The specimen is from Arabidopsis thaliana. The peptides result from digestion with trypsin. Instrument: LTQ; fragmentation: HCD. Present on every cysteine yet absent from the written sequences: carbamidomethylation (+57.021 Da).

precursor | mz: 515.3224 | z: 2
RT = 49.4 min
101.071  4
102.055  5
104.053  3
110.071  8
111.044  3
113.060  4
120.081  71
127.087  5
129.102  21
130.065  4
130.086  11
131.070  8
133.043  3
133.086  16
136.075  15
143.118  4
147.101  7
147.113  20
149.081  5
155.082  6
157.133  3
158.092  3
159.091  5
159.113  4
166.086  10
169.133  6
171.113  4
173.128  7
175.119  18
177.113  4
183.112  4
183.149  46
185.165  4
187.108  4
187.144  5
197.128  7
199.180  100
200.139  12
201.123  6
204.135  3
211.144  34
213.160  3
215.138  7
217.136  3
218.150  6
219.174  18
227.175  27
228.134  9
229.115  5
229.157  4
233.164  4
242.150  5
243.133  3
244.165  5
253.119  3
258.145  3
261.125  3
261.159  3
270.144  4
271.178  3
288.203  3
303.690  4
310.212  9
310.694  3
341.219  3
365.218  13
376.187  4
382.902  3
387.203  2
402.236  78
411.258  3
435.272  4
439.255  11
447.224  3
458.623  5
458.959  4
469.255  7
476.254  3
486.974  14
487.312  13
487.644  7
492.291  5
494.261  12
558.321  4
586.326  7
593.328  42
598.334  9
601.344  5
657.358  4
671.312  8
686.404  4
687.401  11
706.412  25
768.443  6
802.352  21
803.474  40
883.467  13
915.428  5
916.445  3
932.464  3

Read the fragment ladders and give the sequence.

In neutral form, the 2+ precursor at m/z 515.3224 has a mass of 1028.630 Da.

y series, read from the C-terminus, beginning at water plus a proton (19.018):
y1 147.113: +128.095 = K
y2 218.150: +71.037 = A
y3 365.218: +147.068 = F
y4 494.261: +129.043 = E
y5 593.328: +99.067 = V
y6 706.412: +113.084 = L/I
What is left from the last y ion to MH+: 323.23 = a gap, not read here

Partial sequence: [gap 323.23]LVEFAK. L stands for leucine or isoleucine, which have the same mass.

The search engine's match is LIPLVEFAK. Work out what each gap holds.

- LIP: calculated 323.221, observed 323.23
Its calculated mass is 1028.627 Da, and the precursor gives 1028.630.

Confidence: almost certain, 99%
Ions assigned: imm. E = 102.055; imm. F = 120.081; y1-H2O = 129.102; y1-NH3 = 130.086; y1 = 147.113; internal-IP-CO = 183.149; internal-LV-CO = 185.165; a2 = 199.180; y2-H2O = 200.139; y2-NH3 = 201.123; internal-IP = 211.144; internal-LV = 213.160; y2 = 218.150; b2 = 227.175; internal-PLV = 310.212; y3 = 365.218; internal-VEF = 376.187; y7++ = 402.236; internal-PLVE = 439.255; internal-VEFA = 447.224; y4-H2O = 476.254; y4 = 494.261; internal-PLVEF = 586.326; y5 = 593.328; internal-PLVEFA = 657.358; y6 = 706.412